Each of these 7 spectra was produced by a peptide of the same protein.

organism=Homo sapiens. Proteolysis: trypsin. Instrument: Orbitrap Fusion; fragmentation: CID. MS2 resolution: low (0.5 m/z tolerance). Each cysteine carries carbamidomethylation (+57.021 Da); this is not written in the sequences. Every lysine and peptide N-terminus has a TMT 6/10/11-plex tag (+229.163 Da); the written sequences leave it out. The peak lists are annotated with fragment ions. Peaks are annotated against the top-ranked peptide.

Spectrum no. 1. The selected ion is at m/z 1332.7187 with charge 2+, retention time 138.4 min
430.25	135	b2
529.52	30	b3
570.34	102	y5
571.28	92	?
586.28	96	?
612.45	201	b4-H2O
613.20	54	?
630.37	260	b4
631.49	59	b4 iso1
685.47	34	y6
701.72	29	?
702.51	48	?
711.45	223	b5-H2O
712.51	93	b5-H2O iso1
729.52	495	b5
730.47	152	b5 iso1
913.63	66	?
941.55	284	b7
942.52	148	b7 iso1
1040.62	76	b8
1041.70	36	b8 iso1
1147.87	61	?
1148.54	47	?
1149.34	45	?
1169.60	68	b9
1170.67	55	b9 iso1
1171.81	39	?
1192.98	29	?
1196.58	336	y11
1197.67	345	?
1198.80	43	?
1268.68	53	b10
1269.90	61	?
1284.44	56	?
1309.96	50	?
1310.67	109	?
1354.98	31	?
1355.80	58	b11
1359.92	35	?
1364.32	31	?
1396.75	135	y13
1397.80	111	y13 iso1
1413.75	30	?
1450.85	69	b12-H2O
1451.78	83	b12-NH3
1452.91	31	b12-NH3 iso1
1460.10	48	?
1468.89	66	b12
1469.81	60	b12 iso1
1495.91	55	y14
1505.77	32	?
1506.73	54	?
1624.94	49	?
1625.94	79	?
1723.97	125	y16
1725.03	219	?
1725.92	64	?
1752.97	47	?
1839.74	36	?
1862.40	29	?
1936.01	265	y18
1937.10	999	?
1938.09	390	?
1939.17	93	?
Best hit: AEVTVPDVEVSLPSVEVDVQAPR
Match confidence: 0.99

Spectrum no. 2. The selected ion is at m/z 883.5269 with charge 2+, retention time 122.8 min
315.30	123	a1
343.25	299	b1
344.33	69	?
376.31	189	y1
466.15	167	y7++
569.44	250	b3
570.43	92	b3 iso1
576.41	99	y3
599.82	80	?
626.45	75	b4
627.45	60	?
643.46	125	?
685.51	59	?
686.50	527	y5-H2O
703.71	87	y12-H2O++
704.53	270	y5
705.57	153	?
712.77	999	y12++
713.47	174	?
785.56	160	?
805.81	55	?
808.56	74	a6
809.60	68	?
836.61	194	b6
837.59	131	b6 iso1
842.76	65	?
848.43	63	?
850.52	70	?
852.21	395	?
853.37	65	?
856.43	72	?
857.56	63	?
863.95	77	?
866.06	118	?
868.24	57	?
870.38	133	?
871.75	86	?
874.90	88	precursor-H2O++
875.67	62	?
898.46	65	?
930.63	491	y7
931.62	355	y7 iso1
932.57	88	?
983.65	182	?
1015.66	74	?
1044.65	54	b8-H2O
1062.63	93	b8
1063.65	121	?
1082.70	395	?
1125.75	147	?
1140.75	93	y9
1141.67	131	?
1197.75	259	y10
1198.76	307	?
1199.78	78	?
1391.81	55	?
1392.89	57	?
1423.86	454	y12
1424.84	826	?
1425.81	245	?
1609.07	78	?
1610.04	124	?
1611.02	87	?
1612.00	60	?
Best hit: LPEGPLPEGASLK
Match confidence: 0.99

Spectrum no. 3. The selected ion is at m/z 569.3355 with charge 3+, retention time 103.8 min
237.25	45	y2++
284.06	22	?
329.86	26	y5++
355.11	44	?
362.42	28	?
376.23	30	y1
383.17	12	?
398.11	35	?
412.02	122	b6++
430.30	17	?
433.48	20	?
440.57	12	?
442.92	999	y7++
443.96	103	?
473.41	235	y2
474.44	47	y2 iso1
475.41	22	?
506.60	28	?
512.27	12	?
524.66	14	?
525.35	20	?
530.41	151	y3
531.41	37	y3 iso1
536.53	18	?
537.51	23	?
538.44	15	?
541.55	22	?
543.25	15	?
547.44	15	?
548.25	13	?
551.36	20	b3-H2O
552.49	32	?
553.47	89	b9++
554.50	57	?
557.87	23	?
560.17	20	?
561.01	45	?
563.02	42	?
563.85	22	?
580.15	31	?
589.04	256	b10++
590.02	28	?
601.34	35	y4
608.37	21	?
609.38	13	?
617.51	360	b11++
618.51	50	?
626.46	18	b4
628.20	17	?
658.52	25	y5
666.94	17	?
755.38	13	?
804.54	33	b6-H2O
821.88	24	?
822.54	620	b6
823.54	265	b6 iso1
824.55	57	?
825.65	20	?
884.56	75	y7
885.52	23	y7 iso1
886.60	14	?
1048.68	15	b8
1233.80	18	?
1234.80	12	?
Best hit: LPEGPVPEGAGPK
Match confidence: 0.99

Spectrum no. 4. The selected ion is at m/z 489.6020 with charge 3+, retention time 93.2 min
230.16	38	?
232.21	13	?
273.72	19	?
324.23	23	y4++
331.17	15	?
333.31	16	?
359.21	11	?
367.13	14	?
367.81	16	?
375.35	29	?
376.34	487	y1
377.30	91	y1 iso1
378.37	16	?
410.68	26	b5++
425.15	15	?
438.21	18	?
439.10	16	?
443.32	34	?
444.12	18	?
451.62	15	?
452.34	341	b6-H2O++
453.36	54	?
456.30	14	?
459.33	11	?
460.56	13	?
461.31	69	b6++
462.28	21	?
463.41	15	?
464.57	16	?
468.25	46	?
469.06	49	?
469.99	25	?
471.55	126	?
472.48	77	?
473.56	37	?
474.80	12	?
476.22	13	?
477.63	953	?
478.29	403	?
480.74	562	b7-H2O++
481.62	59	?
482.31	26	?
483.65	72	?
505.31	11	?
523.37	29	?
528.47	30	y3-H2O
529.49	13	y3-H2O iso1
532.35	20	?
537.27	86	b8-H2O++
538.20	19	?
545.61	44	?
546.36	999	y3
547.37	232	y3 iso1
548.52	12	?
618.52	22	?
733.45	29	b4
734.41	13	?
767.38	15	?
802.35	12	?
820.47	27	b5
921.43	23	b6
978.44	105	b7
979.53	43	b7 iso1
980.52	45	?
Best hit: CDLDSTGLK
Match confidence: 0.99

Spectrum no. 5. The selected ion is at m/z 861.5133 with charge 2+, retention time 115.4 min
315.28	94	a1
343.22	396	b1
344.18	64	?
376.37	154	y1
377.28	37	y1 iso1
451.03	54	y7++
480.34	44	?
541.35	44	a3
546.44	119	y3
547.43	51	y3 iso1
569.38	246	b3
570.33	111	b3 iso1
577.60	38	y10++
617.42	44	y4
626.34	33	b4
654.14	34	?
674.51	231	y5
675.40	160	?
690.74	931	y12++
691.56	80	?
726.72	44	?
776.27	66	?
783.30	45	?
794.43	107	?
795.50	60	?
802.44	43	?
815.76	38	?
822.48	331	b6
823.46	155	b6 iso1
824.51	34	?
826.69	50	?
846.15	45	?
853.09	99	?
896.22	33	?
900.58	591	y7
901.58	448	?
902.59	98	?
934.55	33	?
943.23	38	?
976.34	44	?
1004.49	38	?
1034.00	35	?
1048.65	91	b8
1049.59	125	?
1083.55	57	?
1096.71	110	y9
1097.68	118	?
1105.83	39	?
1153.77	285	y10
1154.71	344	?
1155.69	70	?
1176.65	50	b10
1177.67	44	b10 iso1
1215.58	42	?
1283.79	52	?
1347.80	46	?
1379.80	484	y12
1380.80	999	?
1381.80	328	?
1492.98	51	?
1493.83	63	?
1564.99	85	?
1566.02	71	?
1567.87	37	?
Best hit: LPEGPVPEGAGLK
Match confidence: 0.99

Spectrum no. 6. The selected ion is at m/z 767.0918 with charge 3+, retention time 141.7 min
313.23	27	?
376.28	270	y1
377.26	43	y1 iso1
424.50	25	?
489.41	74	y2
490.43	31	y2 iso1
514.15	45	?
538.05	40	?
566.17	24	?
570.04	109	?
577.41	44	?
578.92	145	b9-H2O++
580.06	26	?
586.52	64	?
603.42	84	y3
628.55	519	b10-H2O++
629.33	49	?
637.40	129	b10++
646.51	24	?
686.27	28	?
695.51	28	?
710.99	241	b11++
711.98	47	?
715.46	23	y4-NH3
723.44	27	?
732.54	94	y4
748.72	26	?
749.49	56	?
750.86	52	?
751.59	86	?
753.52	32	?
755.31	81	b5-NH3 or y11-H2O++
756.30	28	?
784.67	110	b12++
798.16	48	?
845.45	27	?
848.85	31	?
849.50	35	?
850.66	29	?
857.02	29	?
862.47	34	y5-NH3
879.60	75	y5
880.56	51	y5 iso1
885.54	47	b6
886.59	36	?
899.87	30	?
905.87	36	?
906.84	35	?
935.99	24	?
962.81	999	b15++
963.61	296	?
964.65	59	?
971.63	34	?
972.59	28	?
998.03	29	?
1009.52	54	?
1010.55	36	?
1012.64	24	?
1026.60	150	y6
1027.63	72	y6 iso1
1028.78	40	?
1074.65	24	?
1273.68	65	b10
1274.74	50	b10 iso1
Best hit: EGDQLLSTTVFFENIK
Match confidence: 0.99

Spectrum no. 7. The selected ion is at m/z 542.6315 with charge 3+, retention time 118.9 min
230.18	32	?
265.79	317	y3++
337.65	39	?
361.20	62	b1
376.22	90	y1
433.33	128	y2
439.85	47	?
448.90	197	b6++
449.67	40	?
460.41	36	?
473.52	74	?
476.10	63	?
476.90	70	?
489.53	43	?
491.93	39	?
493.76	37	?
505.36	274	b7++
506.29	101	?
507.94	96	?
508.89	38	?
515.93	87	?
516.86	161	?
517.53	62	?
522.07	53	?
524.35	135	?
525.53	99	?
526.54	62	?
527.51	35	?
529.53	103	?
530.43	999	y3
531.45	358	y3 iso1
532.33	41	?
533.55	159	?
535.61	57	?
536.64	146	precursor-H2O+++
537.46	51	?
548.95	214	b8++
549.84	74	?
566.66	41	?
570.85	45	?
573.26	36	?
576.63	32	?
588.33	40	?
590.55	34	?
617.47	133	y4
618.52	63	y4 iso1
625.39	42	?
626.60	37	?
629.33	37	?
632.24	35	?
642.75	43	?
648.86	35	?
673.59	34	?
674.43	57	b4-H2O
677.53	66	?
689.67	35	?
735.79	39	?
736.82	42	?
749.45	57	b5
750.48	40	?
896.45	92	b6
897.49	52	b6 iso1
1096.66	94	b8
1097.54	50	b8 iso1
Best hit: MPSFGM[Oxidation]LSPGK
Match confidence: 0.95

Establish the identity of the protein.
Protein AHNAK2 (AHNAK2, Q8IVF2).